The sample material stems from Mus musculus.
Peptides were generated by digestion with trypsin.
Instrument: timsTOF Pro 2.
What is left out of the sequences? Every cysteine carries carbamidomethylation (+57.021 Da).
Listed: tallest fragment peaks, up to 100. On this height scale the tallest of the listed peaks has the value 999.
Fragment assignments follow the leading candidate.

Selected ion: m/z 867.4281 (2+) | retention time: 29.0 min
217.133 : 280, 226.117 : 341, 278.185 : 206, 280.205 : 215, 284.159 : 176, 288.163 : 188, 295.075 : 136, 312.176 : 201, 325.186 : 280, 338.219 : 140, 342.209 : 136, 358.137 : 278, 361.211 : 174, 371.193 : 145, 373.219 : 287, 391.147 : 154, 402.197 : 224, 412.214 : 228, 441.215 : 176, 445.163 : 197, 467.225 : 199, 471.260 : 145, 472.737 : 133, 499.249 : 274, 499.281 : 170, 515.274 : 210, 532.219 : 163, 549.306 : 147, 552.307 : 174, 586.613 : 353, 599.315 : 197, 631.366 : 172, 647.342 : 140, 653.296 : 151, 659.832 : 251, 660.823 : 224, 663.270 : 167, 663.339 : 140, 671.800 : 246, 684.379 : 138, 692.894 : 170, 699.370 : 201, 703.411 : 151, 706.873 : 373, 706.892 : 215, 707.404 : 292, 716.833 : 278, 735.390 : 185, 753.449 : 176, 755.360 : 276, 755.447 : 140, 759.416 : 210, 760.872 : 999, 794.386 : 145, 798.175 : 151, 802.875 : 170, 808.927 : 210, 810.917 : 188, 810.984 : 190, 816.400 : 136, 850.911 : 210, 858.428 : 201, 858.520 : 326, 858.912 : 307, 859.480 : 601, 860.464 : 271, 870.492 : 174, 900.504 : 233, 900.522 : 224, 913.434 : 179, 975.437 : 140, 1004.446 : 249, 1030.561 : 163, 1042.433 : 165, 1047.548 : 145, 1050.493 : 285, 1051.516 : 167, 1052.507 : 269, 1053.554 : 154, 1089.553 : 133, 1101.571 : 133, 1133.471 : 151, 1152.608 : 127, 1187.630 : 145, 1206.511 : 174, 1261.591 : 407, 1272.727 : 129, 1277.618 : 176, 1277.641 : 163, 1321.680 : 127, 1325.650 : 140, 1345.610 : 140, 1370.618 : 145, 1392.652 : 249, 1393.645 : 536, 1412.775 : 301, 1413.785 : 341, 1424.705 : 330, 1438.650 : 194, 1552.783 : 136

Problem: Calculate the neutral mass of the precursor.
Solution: A neutral mass of 1732.842 Da follows from (m/z − 1.00728) × 2.

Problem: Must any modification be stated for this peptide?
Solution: Modifications to report: none.

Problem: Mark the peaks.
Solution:
- y6+, 759.416
- y8+ +MC, 1050.493
- y10+ +QV, 1277.618
- y11+ +D, 1392.652
- y12++ +K, 760.872
- b3+ +NVK, 342.209
- b6+ +DQV, 684.379
- b8+ +MC, 975.437
- b11+ +IEQ, 1345.610
- b13++ +EI, 794.386
- y4-H2O+, 499.281
- b3-NH3+, 325.186
- precursor-H2O++, 858.428
- precursor-NH3++, 858.912

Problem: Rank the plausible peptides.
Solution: NVKDQVMCIEQEIK 99%

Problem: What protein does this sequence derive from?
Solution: Signal transducer and activator of transcription 1 (Stat1, P42225), residues 148 to 161.

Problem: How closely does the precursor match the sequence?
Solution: Referenced to the computed m/z of 867.4317, the error is -4.1 ppm.

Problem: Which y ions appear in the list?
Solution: y6, y8, y10, y11 and y12.